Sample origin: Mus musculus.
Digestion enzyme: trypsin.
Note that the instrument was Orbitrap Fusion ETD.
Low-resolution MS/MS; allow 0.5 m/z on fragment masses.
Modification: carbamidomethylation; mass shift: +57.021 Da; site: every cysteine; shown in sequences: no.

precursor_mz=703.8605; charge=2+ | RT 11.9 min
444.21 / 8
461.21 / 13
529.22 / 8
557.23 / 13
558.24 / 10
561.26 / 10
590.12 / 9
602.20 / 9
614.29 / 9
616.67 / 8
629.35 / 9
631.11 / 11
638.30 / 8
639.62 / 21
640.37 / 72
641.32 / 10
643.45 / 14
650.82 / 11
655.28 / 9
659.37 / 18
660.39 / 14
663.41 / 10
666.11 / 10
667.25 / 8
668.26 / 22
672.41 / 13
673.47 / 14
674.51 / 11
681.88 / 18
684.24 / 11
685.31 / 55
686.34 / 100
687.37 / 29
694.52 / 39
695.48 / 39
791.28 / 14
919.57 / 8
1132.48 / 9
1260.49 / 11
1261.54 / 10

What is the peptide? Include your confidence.
  VADAMKQMQEKK 0.99

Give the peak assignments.
694.52 prec-18(2+) | 791.28 y_6 | 1260.49 b_11 | 663.41 y_5 | 561.26 y_9(2+) | 1261.54 b_11 M+1 | 1132.48 b_10 | 919.57 y_7

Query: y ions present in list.
y5, y6, y7 and y9.